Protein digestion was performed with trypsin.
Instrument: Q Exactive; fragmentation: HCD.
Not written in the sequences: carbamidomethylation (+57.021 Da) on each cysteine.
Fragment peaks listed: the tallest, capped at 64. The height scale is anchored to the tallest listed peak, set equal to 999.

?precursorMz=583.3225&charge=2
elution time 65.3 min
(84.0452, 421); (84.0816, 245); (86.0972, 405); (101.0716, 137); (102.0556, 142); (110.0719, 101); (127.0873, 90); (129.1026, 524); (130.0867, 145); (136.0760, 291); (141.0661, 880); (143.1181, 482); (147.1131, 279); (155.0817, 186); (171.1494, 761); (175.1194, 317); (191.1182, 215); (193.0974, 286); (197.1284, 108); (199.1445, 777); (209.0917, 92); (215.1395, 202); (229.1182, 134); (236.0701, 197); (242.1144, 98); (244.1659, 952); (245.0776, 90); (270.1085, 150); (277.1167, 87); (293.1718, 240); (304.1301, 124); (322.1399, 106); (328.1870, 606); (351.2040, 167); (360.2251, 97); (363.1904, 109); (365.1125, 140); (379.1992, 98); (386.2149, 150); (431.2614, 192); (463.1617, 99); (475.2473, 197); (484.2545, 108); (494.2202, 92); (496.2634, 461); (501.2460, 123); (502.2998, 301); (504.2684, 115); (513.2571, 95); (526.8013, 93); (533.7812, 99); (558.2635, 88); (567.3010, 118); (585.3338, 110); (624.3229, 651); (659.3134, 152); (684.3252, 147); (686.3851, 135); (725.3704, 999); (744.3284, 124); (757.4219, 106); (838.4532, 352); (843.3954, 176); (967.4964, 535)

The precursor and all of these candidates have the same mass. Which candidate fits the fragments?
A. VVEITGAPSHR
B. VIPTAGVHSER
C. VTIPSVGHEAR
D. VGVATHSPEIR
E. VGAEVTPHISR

Option A, VVEITGAPSHR. The b and y ion matches total 12 for A, 3 for B, 3 for C, 3 for D and 3 for E.

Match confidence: 99%
Interpreted peaks: 725.3704 = y7; 199.1445 = b2; 171.1494 = a2; 624.3229 = y6; 328.1870 = b3; 967.4964 = y9; 496.2634 = y4; 84.0452 = imm E-H2O; 86.0972 = imm L/I; 838.4532 = y8; 175.1194 = y1; 215.1395 = internal IT; 475.2473 = y9-H2O^2+; 102.0556 = imm E; 229.1182 = internal VE; 567.3010 = y5; 363.1904 = y7^2+; 484.2545 = y9^2+; 197.1284 = internal IT-H2O; 110.0719 = imm H; 533.7812 = y10^2+